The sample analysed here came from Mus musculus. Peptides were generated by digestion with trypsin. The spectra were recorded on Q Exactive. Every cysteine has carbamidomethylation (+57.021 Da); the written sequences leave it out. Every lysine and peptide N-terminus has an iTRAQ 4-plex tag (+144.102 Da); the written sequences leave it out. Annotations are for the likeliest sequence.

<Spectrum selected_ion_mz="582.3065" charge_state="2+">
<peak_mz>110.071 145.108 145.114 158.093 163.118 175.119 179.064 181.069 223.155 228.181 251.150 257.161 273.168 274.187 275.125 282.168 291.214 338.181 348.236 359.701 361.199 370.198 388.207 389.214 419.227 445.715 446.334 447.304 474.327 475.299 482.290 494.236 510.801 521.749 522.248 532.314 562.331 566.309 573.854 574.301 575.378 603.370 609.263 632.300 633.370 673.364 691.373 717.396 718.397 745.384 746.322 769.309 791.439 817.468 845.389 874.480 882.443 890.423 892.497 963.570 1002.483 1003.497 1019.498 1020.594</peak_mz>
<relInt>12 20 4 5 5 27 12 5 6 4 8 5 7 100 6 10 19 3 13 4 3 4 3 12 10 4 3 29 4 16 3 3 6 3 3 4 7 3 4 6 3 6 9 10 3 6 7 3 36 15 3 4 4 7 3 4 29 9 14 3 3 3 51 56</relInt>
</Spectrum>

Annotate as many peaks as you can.
- 175.119: y1 +R
- 274.187: y2 +V
- 389.214: y3 +D
- 632.300: y5 +QD
- 745.384: y6 +L
- 882.443: y7 +H
- 282.168: b1 +H
- 419.227: b2 +H
- 532.314: b3 +L
- 890.423: b6 +QDD
- 445.715: b6^2+
- 158.093: y1-17
- 257.161: y2-17
- 494.236: internal-HLQD
- 110.071: immonium H
- 145.108: tag ion

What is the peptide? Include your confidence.
HHLQDDVR - 99%